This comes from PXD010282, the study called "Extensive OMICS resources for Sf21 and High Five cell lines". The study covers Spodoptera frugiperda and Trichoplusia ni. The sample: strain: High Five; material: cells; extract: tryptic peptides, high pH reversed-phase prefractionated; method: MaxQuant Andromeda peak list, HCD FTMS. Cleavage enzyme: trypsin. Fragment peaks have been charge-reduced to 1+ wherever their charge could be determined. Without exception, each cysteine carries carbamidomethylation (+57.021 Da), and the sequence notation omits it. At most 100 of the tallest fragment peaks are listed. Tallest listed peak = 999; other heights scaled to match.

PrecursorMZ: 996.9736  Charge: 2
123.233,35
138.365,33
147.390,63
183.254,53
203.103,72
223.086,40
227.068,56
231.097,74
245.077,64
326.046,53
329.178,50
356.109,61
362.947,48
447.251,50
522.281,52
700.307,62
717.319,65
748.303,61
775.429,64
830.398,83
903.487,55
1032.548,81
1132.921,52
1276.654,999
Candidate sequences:
- TEEDELPFEQSQITQAK [0.90]
Theoretical neutral mass: 1991.9324 Da | Precursor error: +0.1 ppm | Share of listed intensity explained: 67% | Protein: SWI/SNF-related matrix-associated actin-dependent regulator of chromatin subfamily A containing DEAD/H box 1 homolog (LOC113501741, A0A7E5WDG9) | Protein's organism: Trichoplusia ni | Observed mass: 1991.933 Da | Order not shown by the fragments: T1-E2, E3-L6, P7-E9, S11-I13, T14-K17
Peak annotations:
  447.251 y4
  775.429 y7
  903.487 y8
  1276.654 y11
  231.097 b2
  329.178 y3-NH3
  203.103 a2
  227.068 int. ED-H2O
  245.077 int. ED
  717.319 int. PFEQSQ